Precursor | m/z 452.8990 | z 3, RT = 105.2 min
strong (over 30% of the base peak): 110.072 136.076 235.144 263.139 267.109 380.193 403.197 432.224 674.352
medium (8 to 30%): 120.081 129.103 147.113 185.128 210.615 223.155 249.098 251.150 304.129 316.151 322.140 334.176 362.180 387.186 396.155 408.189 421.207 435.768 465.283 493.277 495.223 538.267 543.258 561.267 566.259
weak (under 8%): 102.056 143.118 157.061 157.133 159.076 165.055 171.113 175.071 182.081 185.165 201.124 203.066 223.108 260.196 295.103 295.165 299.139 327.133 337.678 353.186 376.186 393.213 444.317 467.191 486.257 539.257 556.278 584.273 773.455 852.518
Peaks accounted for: 182.081: y1, 295.165: y2, 432.224: y3, 561.267: y4, 674.352: y5, 337.678: y5 2+, 263.139: b2, 334.176: b3, 421.207: b4, 584.273: b5, 543.258: y4-H2O, 403.197: b4-H2O, 566.259: b5-H2O, 235.144: a2, 393.213: a4, 556.278: a5, 143.118: internal-VA-CO, 159.076: internal-AS, 171.113: internal-VA, 223.155: internal-HL-CO, 249.098: internal-EH-H2O, 251.150: internal-HL, 267.109: internal-EH, 304.129: internal-ASY-H2O, 322.140: internal-ASY, 362.180: internal-LEH-H2O, 380.193: internal-LEH, 493.277: internal-LEHL, 102.056: immonium E, 110.072: immonium H, 136.076: immonium Y
Hits: {"YVASYVLEHLY": 0.99}
PTMs: none | Molecular formula: C66H93N13O18 | Calculated mass: 1355.6762 Da | Mass error: -0.7 ppm | Intensity explained: 74% | Bond coverage: 9 of 10 | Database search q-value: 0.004 | Protein match: Carboxypeptidase B (CPB1, P15086) | Position in protein: 407-417 | Precursor neutral mass: 1355.675 Da | Order taken from the database: Y1-V2

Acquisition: The digesting enzyme was trypsin.